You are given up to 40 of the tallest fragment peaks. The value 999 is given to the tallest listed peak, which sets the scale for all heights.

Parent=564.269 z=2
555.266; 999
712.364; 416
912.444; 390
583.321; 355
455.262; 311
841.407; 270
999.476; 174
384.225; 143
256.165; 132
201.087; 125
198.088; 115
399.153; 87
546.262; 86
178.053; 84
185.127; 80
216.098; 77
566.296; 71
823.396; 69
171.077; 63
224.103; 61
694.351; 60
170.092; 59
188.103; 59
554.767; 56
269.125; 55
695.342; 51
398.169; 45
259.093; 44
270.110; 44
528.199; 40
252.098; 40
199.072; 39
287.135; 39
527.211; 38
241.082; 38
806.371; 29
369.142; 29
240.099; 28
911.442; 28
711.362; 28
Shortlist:
- QSAEEQAQAR[Label:13C(6)15N(4)]	99%
Mods: a heavy SILAC label on R10
Chemical formula: C37[13C]6H72N12[15N]4O19
Calculated monoisotopic mass: 1126.5242 Da
Bond coverage: 9 of 9
Stretches of unproven order: none
Assignments:
mz,ion
185.127,y1
256.165,y2
384.225,y3
455.262,y4
583.321,y5
712.364,y6
841.407,y7
912.444,y8
999.476,y9
216.098,b2
287.135,b3
566.296,y5-NH3
694.351,y6-H2O
695.342,y6-NH3
823.396,y7-H2O
198.088,b2-H2O
199.072,b2-NH3
269.125,b3-H2O
270.110,b3-NH3
398.169,b4-H2O
399.153,b4-NH3
527.211,b5-H2O
528.199,b5-NH3
188.103,a2
555.266,p-H2O^2
201.087,internal AE
241.082,internal EE-H2O
259.093,internal EE

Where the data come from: Species of origin: Homo sapiens. Conditions of this sample: strain: PC-3; material: cells; extract: streptavidin pull-down of APEX-biotinylated proteins; silac mix: light empty-vector APEX control and heavy APEX-G3BP1. Digestion was done with trypsin. How were the spectra acquired? On Orbitrap Fusion Lumos, using HCD.